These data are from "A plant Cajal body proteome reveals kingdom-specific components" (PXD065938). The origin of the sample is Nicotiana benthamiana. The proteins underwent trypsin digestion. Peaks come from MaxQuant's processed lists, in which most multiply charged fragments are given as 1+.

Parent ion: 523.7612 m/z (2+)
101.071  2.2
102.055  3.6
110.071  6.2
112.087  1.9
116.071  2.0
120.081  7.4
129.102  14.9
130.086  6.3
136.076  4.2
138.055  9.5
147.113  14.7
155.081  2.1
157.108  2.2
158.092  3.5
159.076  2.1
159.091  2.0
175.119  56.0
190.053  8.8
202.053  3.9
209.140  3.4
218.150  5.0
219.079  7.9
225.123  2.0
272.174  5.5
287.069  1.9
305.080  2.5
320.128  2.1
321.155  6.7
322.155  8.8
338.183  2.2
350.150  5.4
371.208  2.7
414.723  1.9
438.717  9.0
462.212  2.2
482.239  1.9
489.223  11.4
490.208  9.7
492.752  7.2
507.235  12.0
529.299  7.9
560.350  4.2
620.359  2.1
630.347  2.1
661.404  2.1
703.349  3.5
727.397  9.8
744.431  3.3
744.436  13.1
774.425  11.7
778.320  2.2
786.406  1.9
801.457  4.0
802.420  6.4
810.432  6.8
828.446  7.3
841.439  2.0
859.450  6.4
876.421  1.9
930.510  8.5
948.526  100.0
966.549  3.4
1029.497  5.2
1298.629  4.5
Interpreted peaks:
y1-H2O	129.102
y1	147.113
y7	727.397
b2	219.079
y5	529.299
y8	828.446
y8-H2O	810.432
y1-NH3	130.086
y2	218.150
b2-CH4SO	155.081
y6	630.347
b3	320.128
y8 2+	414.723
Ranked matches:
1. AM(ox)TPTPVDAK (0.90)
PTMs: oxidation on M2
Molecular formula: C44H75N11O16S
Calculated monoisotopic mass: 1045.5114 Da
Mass error: -3.4 ppm
Explained intensity: 18%
Cleavages seen: 6 of 9
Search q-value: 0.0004